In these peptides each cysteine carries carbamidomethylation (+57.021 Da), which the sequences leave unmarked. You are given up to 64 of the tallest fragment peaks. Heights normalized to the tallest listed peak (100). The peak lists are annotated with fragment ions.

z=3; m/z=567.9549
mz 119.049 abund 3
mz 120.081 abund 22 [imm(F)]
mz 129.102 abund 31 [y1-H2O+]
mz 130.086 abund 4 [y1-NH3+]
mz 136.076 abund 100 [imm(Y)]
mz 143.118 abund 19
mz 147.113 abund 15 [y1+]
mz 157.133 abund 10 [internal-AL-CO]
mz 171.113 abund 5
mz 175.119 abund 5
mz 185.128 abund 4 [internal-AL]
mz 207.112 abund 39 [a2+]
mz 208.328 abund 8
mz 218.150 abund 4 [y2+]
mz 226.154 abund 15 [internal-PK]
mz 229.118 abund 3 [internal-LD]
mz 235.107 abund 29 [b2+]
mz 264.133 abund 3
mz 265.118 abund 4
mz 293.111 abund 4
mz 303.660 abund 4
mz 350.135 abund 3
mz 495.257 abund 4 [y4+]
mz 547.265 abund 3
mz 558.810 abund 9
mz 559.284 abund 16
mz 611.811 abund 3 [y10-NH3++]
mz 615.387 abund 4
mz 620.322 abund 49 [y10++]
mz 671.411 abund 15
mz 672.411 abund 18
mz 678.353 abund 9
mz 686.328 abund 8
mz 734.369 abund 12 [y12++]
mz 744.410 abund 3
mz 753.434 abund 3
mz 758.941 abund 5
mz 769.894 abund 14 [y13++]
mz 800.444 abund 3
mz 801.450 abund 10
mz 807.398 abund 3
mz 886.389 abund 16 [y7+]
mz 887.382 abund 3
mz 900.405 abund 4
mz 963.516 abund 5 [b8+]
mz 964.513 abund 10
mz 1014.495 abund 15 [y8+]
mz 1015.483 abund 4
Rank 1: YALDPKKFEDNYAK
Reliability: 99%
Modified residues: none | Molecular formula: C79H116N18O24 | Theoretical neutral mass: 1700.8410 Da | Error: +1.1 ppm | Share of listed intensity explained: 68% | Cleavages seen: 9 of 13 | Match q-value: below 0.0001 | Residues whose order the peaks leave open: L3-D4, P5-K6, E9-D10, N11-Y12

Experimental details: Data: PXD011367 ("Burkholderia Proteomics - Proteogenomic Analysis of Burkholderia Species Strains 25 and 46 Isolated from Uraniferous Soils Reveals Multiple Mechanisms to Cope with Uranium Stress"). The biological material was derived from Burkholderia sp. H5.7(2011). Experimental condition: strain: SRS-46; genome: SAMN08567954; material: cells; treatment: uranyl nitrate; dose: 1000 µM uranium; time: 1 day; medium: 4 M medium with 0.04% yeast extract. Proteolysis was carried out with trypsin. Tandem mass spectra were obtained on Q Exactive.